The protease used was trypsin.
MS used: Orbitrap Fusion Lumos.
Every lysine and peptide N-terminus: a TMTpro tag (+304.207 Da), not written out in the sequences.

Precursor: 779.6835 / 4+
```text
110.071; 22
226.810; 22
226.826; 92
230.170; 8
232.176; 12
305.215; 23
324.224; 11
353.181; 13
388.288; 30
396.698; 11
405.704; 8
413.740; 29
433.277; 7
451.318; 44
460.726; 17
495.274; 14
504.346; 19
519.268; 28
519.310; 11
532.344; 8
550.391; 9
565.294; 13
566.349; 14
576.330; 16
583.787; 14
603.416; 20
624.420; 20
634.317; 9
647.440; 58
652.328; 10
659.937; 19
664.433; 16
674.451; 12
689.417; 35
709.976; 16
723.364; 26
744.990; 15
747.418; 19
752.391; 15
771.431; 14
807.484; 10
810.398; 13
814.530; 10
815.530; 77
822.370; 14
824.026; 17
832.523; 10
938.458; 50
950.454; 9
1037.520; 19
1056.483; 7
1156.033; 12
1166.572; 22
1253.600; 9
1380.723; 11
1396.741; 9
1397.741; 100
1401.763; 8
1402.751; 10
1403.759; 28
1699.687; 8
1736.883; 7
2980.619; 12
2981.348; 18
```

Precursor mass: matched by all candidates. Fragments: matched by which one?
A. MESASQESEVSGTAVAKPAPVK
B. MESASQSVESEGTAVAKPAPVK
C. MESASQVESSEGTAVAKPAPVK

C - MESASQVESSEGTAVAKPAPVK.

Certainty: 0.99
Peak assignments: 305.22 is whole tag, 324.22 is y3++, 451.32 is y1+, 550.39 is y2+, 565.29 is b2+, 603.42 is int(VAK), 624.42 is y6++, 634.32 is b3-H2O+, 647.44 is y3+, 652.33 is b3+, 659.94 is y7++, 674.45 is int(AVAK), 723.36 is b4+, 744.99 is y9++, 810.40 is b5+, 815.53 is y5+, 824.03 is y11++, 938.46 is b6+, 1037.52 is b7+, 1166.57 is b8+, 1253.60 is b9+